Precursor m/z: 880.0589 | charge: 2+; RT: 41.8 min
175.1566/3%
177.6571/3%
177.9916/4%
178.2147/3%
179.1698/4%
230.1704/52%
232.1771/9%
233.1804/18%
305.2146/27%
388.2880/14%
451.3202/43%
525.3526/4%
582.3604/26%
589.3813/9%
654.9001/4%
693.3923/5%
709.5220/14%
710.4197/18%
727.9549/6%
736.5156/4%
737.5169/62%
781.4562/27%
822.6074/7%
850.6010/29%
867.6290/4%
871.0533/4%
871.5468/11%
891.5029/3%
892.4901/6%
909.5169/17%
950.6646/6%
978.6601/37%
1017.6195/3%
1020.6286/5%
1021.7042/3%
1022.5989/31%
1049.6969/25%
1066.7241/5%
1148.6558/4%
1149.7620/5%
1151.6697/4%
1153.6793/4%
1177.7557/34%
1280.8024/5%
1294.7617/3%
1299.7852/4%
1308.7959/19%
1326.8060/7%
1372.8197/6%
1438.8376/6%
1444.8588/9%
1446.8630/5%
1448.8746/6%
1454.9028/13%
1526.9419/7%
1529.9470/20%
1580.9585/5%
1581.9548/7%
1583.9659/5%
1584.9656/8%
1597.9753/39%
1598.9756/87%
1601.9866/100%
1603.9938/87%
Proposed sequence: (tmtpro)-K(tmtpro)LQAQMK(tmtpro) - 99%
PTMs: a TMTpro tag on the N-terminus, a TMTpro tag on K1 and a TMTpro tag on K7
Precursor error: +1.4 ppm
Explained intensity: 45%
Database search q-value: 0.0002
Observed mass: 1758.103 Da
Residues whose order the peaks leave open: none
Peak identities: 737.52 = b1; 451.32 = y1; 978.66 = b3; 1177.76 = b5; 1022.60 = y6; 850.60 = b2; 305.21 = intact tag; 781.46 = y4; 582.36 = y2; 1049.70 = b4; 1308.80 = b6; 710.42 = y3; 909.52 = y5; 709.52 = a1; 871.55 = prec-NH3++; 589.38 = b5++; 822.61 = a2; 892.49 = y5-NH3; 950.66 = a3; 693.39 = y3-NH3; 1149.76 = a5; 1280.80 = a6; 871.05 = prec-H2O++; 525.35 = b4++; 654.90 = b6++; 1021.70 = a4

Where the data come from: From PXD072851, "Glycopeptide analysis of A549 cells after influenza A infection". Recorded for this sample: organism: Homo sapiens; influenza A virus; strain: A549; material: cells; fraction: F14. Digested with trypsin. MS2 fragmentation method: HCD.